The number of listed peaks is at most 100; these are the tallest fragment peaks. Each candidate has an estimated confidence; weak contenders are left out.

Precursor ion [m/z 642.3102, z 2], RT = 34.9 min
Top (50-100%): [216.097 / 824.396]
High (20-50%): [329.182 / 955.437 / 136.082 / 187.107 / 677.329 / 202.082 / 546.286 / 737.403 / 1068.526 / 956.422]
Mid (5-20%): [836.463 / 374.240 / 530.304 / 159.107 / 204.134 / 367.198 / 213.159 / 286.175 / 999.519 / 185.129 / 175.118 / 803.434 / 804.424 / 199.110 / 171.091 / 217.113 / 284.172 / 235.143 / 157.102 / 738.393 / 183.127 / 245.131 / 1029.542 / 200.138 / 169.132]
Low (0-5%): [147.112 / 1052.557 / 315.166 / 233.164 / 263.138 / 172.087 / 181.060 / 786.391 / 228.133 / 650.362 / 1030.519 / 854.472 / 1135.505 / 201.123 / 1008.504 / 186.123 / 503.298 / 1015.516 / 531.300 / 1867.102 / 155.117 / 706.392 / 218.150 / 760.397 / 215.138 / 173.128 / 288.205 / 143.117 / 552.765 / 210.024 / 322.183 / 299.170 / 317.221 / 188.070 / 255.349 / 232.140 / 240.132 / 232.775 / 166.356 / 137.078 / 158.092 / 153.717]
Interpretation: TNLMFMGDGIGK
How sure: secure
Calculated mass: 1282.6050 Da
Precursor mass error: +0.7 ppm
Explained intensity: 47%
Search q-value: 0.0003
Explained peaks: y1 (147.112); y2-H2O (186.123); y2-NH3 (187.107); int NL-CO (200.138); y2 (204.134); b2 (216.097); int NL (228.133); int LM (245.131); y3 (317.221); b3 (329.182); y4 (374.240); y6 (546.286); y7 (677.329); y8 (824.396); y9 (955.437); y10 (1068.526)

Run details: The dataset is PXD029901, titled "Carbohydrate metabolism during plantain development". The sample under study is from Musa AAB Group. Proteins were proteolysed with trypsin. Measured on Q Exactive.